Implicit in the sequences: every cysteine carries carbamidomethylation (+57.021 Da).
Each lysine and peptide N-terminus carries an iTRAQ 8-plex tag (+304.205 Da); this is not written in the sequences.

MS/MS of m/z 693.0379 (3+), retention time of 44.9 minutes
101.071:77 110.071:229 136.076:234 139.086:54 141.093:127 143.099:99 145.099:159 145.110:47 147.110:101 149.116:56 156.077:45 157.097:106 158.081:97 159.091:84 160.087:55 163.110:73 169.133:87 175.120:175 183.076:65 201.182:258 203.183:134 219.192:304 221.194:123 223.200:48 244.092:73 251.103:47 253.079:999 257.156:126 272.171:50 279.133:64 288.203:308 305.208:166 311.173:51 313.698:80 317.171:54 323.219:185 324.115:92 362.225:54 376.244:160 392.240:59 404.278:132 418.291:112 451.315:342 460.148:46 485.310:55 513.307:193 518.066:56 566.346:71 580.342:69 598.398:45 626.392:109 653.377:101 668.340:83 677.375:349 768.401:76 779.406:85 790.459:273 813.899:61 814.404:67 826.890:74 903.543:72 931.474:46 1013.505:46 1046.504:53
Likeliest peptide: SVGEIIQDYDSDK
How sure: 99%
Monoisotopic mass: 2076.0836 Da; Intensity explained: 22%; Cleavages seen: 10 of 12; Species: Penaeus vannamei; Measured neutral mass: 2076.092 Da; Stretches of unproven order: V2-E4
Ion assignments:
y_1	451.315
y_2	566.346
y_3	653.377
y_4	768.401
y_5	931.474
y_6	1046.504
b_1	392.240
b_4	677.375
b_5	790.459
b_6	903.543
imm Q	101.071
imm Y	136.076

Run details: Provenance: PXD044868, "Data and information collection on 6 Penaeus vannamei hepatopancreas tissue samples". Sample from Penaeus vannamei. The sample: material: hepatopancreas; treatment: white spot syndrome virus infection; time: 12 h post infection. The proteins had been digested by trypsin. Instrument of acquisition: Q Exactive HF.